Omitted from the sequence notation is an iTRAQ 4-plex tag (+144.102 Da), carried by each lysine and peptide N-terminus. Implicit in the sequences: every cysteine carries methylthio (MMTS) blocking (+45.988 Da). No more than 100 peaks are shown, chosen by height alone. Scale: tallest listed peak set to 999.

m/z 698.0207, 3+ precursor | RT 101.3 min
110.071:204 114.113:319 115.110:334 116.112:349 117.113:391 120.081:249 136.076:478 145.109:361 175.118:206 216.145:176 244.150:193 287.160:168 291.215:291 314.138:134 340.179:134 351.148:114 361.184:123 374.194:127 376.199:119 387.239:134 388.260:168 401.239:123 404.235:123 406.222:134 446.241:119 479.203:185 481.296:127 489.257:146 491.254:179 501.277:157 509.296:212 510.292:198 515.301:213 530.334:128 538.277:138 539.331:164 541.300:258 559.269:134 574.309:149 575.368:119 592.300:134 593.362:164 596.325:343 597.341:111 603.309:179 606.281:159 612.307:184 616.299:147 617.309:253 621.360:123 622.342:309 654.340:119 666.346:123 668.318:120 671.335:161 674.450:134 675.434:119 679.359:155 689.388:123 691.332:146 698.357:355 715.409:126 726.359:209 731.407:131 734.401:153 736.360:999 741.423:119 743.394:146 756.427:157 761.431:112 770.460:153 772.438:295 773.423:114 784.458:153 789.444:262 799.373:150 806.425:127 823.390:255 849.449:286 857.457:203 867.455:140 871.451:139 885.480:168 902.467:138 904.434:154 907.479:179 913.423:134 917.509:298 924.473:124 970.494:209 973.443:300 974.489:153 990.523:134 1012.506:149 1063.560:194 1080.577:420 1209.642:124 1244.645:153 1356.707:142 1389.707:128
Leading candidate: LSEFDLYYQDVQKR, probable, 90%
Precursor error: -22.8 ppm
Intensity explained: 32%
Bonds covered: 8 of 13
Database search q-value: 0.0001
Measured neutral mass: 2091.040 Da
Peak identities: reporter = 114.11 | reporter = 115.11 | reporter = 116.11 | reporter = 117.11 | F immonium = 120.08 | Y immonium = 136.08 | intact tag = 145.11 | y1 = 175.12 | y3 = 575.37 | y13 3+ = 612.31 | y8 2+ = 622.34 | y4 = 674.45 | b5 = 736.36 | y5-NH3 = 772.44 | b6 = 849.45 | y6 = 917.51 | b7 = 1012.51 | y7-NH3 = 1063.56 | y7 = 1080.58 | y9 = 1356.71

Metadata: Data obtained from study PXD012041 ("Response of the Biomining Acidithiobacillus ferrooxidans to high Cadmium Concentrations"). The sample was prepared from Acidithiobacillus ferrooxidans ATCC 53993. Experimental condition: strain: ATCC 53993; material: cells; itraq mix: control (114), adapted to 100 mM CdSO4 (115), 60 min shock in 75 mM CdSO4 (116). Enzymatic digestion was performed using trypsin. Instrument for these spectra: TripleTOF 5600.